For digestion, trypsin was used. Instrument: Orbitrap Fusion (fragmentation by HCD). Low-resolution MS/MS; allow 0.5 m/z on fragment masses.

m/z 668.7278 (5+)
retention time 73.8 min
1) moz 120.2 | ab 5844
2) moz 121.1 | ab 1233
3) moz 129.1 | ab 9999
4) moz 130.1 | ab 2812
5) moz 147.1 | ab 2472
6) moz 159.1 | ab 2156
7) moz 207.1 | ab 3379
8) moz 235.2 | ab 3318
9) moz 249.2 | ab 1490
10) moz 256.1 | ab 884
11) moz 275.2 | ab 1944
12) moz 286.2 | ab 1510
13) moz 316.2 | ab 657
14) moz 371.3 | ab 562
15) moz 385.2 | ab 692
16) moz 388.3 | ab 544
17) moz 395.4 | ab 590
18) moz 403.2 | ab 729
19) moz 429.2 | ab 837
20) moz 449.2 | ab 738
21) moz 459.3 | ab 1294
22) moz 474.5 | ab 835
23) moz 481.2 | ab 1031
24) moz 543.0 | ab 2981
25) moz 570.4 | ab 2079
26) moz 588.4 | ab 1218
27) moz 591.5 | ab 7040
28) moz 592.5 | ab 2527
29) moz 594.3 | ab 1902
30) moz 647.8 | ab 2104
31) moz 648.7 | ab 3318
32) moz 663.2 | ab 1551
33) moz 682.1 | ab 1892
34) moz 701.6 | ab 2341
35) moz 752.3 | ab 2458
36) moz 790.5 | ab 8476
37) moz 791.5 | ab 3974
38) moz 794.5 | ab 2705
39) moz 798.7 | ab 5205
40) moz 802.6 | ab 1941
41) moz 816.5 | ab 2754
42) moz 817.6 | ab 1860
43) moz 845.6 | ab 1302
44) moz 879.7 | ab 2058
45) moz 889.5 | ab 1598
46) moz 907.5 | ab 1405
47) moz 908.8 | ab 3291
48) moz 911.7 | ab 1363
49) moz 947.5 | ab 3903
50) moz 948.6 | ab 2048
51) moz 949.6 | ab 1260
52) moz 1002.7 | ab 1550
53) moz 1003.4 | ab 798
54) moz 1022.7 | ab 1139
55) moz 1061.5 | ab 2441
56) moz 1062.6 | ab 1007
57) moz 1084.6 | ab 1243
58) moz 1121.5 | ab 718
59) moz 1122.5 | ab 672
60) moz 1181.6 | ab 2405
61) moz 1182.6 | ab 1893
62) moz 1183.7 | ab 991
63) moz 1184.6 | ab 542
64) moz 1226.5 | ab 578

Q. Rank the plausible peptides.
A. FSVCVLGDQQHCDEAKAVDIPHMDIEALKK - near certain

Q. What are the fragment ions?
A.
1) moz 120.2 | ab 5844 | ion imm(F)
2) moz 121.1 | ab 1233 | ion n/a
3) moz 129.1 | ab 9999 | ion y1-H2O+
4) moz 130.1 | ab 2812 | ion n/a
5) moz 147.1 | ab 2472 | ion y1+
6) moz 159.1 | ab 2156 | ion n/a
7) moz 207.1 | ab 3379 | ion a2+
8) moz 235.2 | ab 3318 | ion b2+
9) moz 249.2 | ab 1490 | ion n/a
10) moz 256.1 | ab 884 | ion n/a
11) moz 275.2 | ab 1944 | ion y2+
12) moz 286.2 | ab 1510 | ion n/a
13) moz 316.2 | ab 657 | ion b3-H2O+
14) moz 371.3 | ab 562 | ion y3-NH3+
15) moz 385.2 | ab 692 | ion n/a
16) moz 388.3 | ab 544 | ion y3+
17) moz 395.4 | ab 590 | ion n/a
18) moz 403.2 | ab 729 | ion n/a
19) moz 429.2 | ab 837 | ion n/a
20) moz 449.2 | ab 738 | ion n/a
21) moz 459.3 | ab 1294 | ion y4+
22) moz 474.5 | ab 835 | ion y8++
23) moz 481.2 | ab 1031 | ion n/a
24) moz 543.0 | ab 2981 | ion y9++
25) moz 570.4 | ab 2079 | ion y5-H2O+ or y15+++
26) moz 588.4 | ab 1218 | ion y5+
27) moz 591.5 | ab 7040 | ion y10++
28) moz 592.5 | ab 2527 | ion n/a
29) moz 594.3 | ab 1902 | ion n/a
30) moz 647.8 | ab 2104 | ion n/a
31) moz 648.7 | ab 3318 | ion n/a
32) moz 663.2 | ab 1551 | ion n/a
33) moz 682.1 | ab 1892 | ion n/a
34) moz 701.6 | ab 2341 | ion y6+
35) moz 752.3 | ab 2458 | ion n/a
36) moz 790.5 | ab 8476 | ion y14++
37) moz 791.5 | ab 3974 | ion n/a
38) moz 794.5 | ab 2705 | ion n/a
39) moz 798.7 | ab 5205 | ion b22+++
40) moz 802.6 | ab 1941 | ion n/a
41) moz 816.5 | ab 2754 | ion y7+
42) moz 817.6 | ab 1860 | ion y7+ isotope
43) moz 845.6 | ab 1302 | ion y15-H2O++
44) moz 879.7 | ab 2058 | ion n/a
45) moz 889.5 | ab 1598 | ion n/a
46) moz 907.5 | ab 1405 | ion b17-H2O++
47) moz 908.8 | ab 3291 | ion n/a
48) moz 911.7 | ab 1363 | ion n/a
49) moz 947.5 | ab 3903 | ion y8+
50) moz 948.6 | ab 2048 | ion y8+ isotope
51) moz 949.6 | ab 1260 | ion n/a
52) moz 1002.7 | ab 1550 | ion n/a
53) moz 1003.4 | ab 798 | ion n/a
54) moz 1022.7 | ab 1139 | ion b28+++
55) moz 1061.5 | ab 2441 | ion n/a
56) moz 1062.6 | ab 1007 | ion n/a
57) moz 1084.6 | ab 1243 | ion y9+
58) moz 1121.5 | ab 718 | ion n/a
59) moz 1122.5 | ab 672 | ion n/a
60) moz 1181.6 | ab 2405 | ion y10+
61) moz 1182.6 | ab 1893 | ion y10+ isotope
62) moz 1183.7 | ab 991 | ion n/a
63) moz 1184.6 | ab 542 | ion n/a
64) moz 1226.5 | ab 578 | ion n/a

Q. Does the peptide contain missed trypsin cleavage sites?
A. Count: 2. Location: after K16 and K29.

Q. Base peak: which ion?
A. m/z 129.1 is identified as y1-H2O+, representing the last residue (K), charge 1+ after loss of water.

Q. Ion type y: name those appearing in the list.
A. y1, y2, y3, y4, y5, y6, y7, y8, y9, y10 and y14.

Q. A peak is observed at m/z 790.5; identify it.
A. For m/z 790.5, the assignment is y14++: the last 14 residues (AVDIPHMDIEALKK), charge 2+.